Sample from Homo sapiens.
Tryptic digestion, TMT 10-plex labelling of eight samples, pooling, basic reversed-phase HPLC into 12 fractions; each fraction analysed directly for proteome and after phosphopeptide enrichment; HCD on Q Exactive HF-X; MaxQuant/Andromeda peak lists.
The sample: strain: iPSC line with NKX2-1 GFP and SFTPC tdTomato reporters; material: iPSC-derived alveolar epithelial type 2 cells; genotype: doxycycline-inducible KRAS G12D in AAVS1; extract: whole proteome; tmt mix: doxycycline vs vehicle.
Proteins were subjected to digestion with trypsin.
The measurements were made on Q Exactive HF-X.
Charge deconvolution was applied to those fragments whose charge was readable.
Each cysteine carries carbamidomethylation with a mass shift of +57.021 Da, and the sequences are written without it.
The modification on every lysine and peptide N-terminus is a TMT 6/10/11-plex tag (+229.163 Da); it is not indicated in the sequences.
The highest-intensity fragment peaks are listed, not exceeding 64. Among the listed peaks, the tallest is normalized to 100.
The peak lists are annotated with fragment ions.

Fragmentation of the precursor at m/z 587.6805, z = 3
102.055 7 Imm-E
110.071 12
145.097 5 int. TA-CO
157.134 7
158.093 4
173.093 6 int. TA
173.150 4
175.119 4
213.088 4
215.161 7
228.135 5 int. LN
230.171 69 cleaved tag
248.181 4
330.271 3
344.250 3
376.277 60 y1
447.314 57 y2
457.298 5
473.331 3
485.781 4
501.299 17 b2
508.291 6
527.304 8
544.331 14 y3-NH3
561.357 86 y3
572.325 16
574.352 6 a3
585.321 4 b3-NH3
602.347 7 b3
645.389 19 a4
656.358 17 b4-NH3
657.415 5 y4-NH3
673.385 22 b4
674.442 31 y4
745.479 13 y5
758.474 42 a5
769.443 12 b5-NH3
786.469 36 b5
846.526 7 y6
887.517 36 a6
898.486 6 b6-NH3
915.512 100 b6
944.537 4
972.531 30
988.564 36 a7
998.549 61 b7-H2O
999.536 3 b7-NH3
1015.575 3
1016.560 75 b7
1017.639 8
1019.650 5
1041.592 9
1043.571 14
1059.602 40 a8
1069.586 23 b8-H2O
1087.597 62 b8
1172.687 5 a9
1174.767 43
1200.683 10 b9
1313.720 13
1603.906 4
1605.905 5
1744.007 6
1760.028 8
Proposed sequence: RDTALETALNAK 0.99
Calculated mass: 1760.0198 Da
Precursor mass error: -0.1 ppm
Bonds covered: 10 of 11
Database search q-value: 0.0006
Measured neutral mass: 1760.020 Da
Stretches of unproven order: R1-D2